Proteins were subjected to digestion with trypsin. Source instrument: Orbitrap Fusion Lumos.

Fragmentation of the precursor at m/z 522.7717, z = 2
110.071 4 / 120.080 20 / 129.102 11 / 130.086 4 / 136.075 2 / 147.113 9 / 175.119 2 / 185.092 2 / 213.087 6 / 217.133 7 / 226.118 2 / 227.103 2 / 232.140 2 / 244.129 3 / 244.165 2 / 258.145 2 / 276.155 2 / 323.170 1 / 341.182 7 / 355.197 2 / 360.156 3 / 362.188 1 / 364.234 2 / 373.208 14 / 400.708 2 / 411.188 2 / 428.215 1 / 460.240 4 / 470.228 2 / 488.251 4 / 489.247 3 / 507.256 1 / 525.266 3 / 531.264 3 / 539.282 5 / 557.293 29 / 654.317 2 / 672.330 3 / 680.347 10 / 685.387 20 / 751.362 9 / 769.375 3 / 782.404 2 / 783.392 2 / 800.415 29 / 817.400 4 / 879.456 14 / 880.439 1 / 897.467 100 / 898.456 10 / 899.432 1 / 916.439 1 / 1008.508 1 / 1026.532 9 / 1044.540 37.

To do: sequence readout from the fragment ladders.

The precursor m/z of 522.7717 at charge 2+ translates to a neutral mass of 1043.529 Da.

For the y series, read from the C-terminus and start from water plus a proton (19.018):
y1 147.113: +128.095 = K
y2 276.155: +129.042 = E
y3 373.208: +97.053 = P
y4 460.240: +87.032 = S
y5 557.293: +97.053 = P
y6 685.387: +128.094 = K
y7 800.415: +115.028 = D
y8 897.467: +97.052 = P
Spacing between the final y ion and MH+: 147.07 = F

From a start of one proton (1.007), the b ions read from the N-terminal end:
b ion 360.156: +359.149 = an unassigned stretch
b ion 488.251: +128.095 = K
b ion 672.330: +184.079 = a gap that may be P + S (this step gives no order)
Beyond the last b ion, up to the whole peptide (MH+, less water): 354.20 = an unassigned stretch

For the matched peptide, FPDKPSPEK, the calculated mass is 1043.529 Da.

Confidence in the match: confident, 99%
Peak identities: y1 +K = 147.113, y2 +E = 276.155, y3 +P = 373.208, y4 +S = 460.240, y5 +P = 557.293, y6 +K = 685.387, y7 +D = 800.415, y7 2+ = 400.708, y8 +P = 897.467, b3 +FPD = 360.156, b4 +K = 488.251, b6 +PS = 672.330, y1-H2O = 129.102, y1-NH3 = 130.086, y2-H2O = 258.145, y3-H2O = 355.197, y5-H2O = 539.282, y7-H2O = 782.404, y7-NH3 = 783.392, y8-H2O = 879.456, y8-NH3 = 880.439, a2 = 217.133, prec = 1044.540, int PS = 185.092, int PD = 213.087, int PE = 227.103, int DK = 244.129, int PDK = 341.182, int PSPE = 411.188, int DKPS = 428.215, int PDKPS = 525.266, imm(F) = 120.080